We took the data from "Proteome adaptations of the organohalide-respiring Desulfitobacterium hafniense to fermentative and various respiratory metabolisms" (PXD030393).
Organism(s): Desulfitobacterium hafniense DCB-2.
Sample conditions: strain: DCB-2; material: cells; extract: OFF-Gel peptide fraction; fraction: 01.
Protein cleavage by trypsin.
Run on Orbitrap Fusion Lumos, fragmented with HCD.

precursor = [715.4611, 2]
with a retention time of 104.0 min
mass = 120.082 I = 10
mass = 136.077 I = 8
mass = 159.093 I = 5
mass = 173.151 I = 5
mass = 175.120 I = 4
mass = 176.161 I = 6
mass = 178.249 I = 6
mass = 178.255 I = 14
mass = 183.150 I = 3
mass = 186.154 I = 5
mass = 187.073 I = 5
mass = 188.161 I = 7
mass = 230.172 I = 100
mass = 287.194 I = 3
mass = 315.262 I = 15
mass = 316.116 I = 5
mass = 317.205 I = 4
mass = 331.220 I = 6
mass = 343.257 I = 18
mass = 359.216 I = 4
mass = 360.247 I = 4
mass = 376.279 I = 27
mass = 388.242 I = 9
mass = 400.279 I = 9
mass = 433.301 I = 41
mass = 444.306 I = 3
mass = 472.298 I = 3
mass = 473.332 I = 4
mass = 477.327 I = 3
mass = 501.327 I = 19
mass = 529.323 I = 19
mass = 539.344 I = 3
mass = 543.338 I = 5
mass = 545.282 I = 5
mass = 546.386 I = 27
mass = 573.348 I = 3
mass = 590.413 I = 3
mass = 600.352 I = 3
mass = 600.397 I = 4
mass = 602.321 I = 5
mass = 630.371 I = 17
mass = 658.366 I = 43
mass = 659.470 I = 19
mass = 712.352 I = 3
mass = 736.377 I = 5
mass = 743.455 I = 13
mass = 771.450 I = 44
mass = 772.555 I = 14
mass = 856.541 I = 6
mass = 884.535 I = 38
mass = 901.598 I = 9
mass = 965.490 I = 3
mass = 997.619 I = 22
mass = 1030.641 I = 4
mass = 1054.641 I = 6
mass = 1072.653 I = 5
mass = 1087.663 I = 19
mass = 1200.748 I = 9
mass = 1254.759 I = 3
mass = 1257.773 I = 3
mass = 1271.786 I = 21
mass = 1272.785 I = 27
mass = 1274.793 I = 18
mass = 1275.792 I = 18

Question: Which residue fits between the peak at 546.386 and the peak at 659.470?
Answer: gap=113.084; residue=leucine or isoleucine (L/I); residue mass=113.084

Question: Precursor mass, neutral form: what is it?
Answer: 1428.908 Da. Working: subtract the proton mass 1.00728 from the m/z, then multiply by 2.

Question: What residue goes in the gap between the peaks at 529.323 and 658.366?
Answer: A residue mass of 129.043, that of glutamate (E), matches the observed gap of 129.043.

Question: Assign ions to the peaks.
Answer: 230.172 -> tag ion, 771.450 -> b_5, 658.366 -> b_4, 433.301 -> y_2, 884.535 -> b_6, 546.386 -> y_3, 376.279 -> y_1, 997.619 -> b_7, 501.327 -> a_3, 529.323 -> b_3, 659.470 -> y_4, 1087.663 -> y_8, 343.257 -> b_1, 630.371 -> a_4, 315.262 -> a_1, 772.555 -> y_5, 743.455 -> a_5, 901.598 -> y_6, 400.279 -> b_2, 1054.641 -> b_8, 856.541 -> a_6, 316.116 -> internal-GEE, 187.073 -> internal-GE, 1030.641 -> y_7

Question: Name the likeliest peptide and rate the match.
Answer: [TMT6plex]-LGEELLLGK[TMT6plex] [very strong, 99%]

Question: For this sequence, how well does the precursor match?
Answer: Error +8.3 ppm vs. calculated m/z 715.4552.